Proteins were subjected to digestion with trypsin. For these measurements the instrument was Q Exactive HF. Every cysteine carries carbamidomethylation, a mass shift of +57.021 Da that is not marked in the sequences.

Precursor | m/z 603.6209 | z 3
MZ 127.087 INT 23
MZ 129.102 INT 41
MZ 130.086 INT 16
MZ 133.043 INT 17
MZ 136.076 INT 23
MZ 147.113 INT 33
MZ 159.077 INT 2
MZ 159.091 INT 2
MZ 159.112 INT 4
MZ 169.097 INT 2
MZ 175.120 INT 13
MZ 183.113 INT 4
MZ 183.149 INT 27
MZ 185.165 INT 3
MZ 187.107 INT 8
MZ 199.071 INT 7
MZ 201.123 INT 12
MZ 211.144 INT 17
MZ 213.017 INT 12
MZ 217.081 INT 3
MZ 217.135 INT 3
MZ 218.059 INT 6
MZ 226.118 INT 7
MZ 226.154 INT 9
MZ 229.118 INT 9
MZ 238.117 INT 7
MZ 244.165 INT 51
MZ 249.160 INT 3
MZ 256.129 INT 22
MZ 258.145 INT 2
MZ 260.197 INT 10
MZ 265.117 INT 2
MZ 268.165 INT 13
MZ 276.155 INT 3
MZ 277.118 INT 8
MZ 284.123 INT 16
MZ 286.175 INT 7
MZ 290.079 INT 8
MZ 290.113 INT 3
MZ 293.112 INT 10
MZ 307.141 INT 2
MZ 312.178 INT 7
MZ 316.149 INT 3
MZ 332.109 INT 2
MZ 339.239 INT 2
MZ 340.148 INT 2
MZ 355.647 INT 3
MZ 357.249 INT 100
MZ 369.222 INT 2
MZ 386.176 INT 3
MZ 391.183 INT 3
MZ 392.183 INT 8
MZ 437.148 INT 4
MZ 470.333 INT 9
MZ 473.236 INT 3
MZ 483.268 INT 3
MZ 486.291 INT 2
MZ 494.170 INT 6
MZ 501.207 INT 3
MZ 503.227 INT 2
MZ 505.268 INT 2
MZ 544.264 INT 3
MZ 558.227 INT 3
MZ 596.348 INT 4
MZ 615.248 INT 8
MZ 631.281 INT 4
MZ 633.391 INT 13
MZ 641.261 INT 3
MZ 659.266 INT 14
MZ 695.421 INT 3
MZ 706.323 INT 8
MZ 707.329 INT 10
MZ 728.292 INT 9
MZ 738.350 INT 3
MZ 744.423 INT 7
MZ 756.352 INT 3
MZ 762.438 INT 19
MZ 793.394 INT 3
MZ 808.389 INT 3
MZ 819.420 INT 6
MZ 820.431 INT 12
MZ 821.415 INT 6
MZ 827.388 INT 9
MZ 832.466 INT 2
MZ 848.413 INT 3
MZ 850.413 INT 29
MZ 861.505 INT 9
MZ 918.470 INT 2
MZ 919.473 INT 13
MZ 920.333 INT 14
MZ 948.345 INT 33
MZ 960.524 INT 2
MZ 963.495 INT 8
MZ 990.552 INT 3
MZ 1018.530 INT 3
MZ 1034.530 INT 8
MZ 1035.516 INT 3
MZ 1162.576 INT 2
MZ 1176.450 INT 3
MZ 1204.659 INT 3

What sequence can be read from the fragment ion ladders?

In neutral form, the 3+ precursor at m/z 603.6209 has a mass of 1807.841 Da.

y ladder as read from the C-terminus, with water plus a proton (19.018) as the base:
y1 147.113: +128.095 = K
y2 260.197: +113.084 = L/I
y3 357.249: +97.052 = P
y4 470.333: +113.084 = L/I
y5 633.391: +163.058 = Y
y6 762.438: +129.047 = E
y7 861.505: +99.067 = V
y8 990.552: +129.047 = E
Gap from the last y ion to MH+: 818.30 = an unassigned stretch

b ladder from the N-terminus, baseline proton = 1.007:
b(n) 386.176: +385.169 = an unassigned stretch
b(n) 501.207: +115.031 = D
b(n) 558.227: +57.020 = G
b(n) 659.266: +101.039 = T
b(n) 948.345: +289.079 = a gap consistent with C(+57.02) + E
b(n) 1176.450: +228.105 = a gap consistent with D + L/I, or E + V, or M + P, or N + N

From b 659.266, y 990.552 and the neutral mass: 160.04 = C(+57.02)

Together the steps give (385.169 Da)DGTCEVEYLPLK, with each open stretch written as its mass. I and L are not distinguished.

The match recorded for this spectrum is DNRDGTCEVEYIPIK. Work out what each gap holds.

- DNR: calculated 385.171, observed 385.169
Peptide mass: 1807.841 Da (calculated).

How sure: confident
Peak assignments: 357.25 y3, 129.10 y1-H2O, 948.35 b8, 147.11 y1, 136.08 immonium Y, 762.44 y6, 133.04 immonium C(cam), 130.09 y1-NH3, 659.27 b6, 633.39 y5, 260.20 y2, 861.51 y7, 470.33 y4, 392.18 int. VEY, 744.42 y6-H2O, 631.28 a6, 641.26 b6-H2O, 558.23 b5, 501.21 b4, 1176.45 b10, 990.55 y8, 386.18 b3, 339.24 y3-H2O, 505.27 int. VEYI